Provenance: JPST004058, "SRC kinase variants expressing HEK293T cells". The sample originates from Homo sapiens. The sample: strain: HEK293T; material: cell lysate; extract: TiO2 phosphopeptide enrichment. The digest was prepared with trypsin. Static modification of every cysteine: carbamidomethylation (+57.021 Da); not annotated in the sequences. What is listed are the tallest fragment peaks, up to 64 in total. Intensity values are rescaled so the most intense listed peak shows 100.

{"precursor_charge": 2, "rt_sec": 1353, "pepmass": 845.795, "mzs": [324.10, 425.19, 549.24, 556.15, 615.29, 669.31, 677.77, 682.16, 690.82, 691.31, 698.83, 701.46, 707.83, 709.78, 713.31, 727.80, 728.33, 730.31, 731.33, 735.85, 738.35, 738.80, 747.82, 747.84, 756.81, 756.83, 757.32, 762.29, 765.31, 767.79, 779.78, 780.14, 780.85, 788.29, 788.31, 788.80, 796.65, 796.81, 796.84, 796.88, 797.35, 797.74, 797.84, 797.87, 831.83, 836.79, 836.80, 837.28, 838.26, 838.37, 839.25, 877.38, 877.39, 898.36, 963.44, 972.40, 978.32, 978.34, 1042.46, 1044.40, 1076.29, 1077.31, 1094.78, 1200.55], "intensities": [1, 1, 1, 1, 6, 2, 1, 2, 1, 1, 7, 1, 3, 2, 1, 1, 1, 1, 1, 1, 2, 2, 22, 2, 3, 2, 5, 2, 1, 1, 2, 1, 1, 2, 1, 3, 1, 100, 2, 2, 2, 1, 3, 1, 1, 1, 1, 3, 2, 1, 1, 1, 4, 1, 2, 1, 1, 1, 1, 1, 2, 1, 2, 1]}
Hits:
1. S(ph)RS(ph)RS(ph)FDYNYR - 75%
Observed mass: 1689.575 Da
Explained peaks:
| m/z | ion |
|---|---|
| 324.10 | b2 |
| 730.31 | y5 |
| 762.29 | y10^2 |
| 836.79 | precursor-H2O^2 |
| 837.28 | precursor-NH3^2 |
| 877.38 | y6 |
| 978.32 | b7-H3PO4 |
| 1076.29 | b7 |